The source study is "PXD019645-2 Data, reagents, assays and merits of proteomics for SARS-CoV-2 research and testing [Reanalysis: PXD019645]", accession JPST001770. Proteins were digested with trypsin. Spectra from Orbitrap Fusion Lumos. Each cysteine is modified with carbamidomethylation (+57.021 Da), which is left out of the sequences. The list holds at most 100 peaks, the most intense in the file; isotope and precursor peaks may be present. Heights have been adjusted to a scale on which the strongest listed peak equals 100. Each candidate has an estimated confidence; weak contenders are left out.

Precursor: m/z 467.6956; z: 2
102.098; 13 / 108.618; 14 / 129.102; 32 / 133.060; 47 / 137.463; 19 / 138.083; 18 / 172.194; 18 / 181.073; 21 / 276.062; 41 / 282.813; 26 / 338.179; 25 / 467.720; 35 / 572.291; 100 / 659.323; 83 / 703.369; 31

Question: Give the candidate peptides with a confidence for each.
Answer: DCSPHYR
Chance of being right: 0.95

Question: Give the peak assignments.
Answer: 276.06 = b2, 338.18 = y2, 572.29 = y4, 659.32 = y5

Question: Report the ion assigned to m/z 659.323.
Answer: Ion y5 is the peak at m/z 659.323: the last 5 residues (SPHYR), charge 1+.

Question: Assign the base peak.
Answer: The peak at m/z 572.291 belongs to y4, i.e. the last 4 residues (PHYR), charge 1+.

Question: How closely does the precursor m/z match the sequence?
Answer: m/z calculated: 467.6954. Resulting error: +0.4 ppm.